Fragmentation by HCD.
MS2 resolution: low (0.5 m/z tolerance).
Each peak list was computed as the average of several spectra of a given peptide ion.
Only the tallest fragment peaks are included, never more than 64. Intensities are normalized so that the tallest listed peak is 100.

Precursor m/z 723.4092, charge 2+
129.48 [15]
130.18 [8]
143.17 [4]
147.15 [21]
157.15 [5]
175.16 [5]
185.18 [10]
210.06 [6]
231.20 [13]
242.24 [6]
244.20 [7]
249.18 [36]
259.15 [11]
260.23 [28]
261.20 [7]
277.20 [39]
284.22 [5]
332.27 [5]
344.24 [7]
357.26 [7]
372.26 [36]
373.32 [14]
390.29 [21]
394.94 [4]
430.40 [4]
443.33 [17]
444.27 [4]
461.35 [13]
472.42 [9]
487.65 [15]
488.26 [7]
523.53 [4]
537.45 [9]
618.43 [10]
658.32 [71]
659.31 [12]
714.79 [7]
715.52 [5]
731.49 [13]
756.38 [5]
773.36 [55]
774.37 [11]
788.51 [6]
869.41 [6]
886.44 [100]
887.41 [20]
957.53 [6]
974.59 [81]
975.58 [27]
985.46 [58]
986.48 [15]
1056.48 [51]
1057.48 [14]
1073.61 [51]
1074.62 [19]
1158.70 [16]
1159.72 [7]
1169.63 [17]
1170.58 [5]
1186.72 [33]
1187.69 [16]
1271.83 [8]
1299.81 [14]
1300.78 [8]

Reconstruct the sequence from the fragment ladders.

The precursor is at m/z 723.4092, its charge is 2+, and its neutral mass is 1444.804 Da.

y-ion series, C-terminus onward, starting at 19.018 (water plus a proton):
y1 147.15: +128.13 = K/Q
y2 260.23: +113.08 = L/I
y3 373.32: +113.09 = L/I
y4 472.42: +99.10 = V
y(n) 658.32: +185.90 = possibly W, or A + D, or E + G, or S + V (order not shown)
y(n) 715.52: +57.20 = G
y(n) 975.58: +260.06 = possibly E + M, or F + L/I, or L/I + M(+15.99), or P + Y (order not shown)
From: last y ion; to: whole peptide (MH+); difference: 470.23 = an unread stretch

Reading from the N-terminal end, the b series starts at a proton (1.007):
b(n) 357.26: +356.25 = an unread stretch
b(n) 618.43: +261.17 = possibly F + N, or M(+15.99) + N (order not shown)
b(n) 731.49: +113.06 = L/I
b(n) 788.51: +57.02 = G
b(n) 974.59: +186.08 = possibly W, or A + D, or E + G, or S + V (order not shown)
b(n) 1073.61: +99.02 = V
b(n) 1186.72: +113.11 = L/I
b(n) 1299.81: +113.09 = L/I
MH+ less water exceeds the last b ion by 127.99, corresponding to K/Q

Between the cleavages of b 357.26 and y 975.58, by the precursor mass: 113.98 = tentatively N, or G + G
Between the cleavages of b 618.43 and y 975.58, by the precursor mass: 147.19 = F

The steps fix [356.25 Da][113.98 Da]FLG[186.08 Da]VLL(K/Q), where a mass stands for residues that they leave open. L = Leu or Ile.

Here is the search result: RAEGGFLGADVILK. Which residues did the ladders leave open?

356.25: RAE, 356.181 by calculation
113.98: GG, 114.043 by calculation
186.08: AD, 186.064 by calculation
Total: 1444.804 Da calculated, 1444.804 Da from the precursor.

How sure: 99%
Fragment annotation: y1 +K (147.15), y2 +L (260.23), y3 +I (373.32), y4 +V (472.42), y6 +AD (658.32), y7 +G (715.52), y9 +FL (975.58), b3 +RAE (357.26), b6 +GGF (618.43), b7 +L (731.49), b8 +G (788.51), b8^2+ (394.94), b9^2+ +A (430.40), b10 +D (974.59), b11 +V (1073.61), b11^2+ (537.45), b12 +I (1186.72), b13 +L (1299.81), y1-NH3 (130.18), y2-H2O (242.24), b2-H2O (210.06), b12-NH3 (1169.63), a5 (443.33), a12 (1158.70), y6 isotope (659.31), b11 isotope (1074.62), b12-NH3 isotope (1170.58), b12 isotope (1187.69), b13 isotope (1300.78)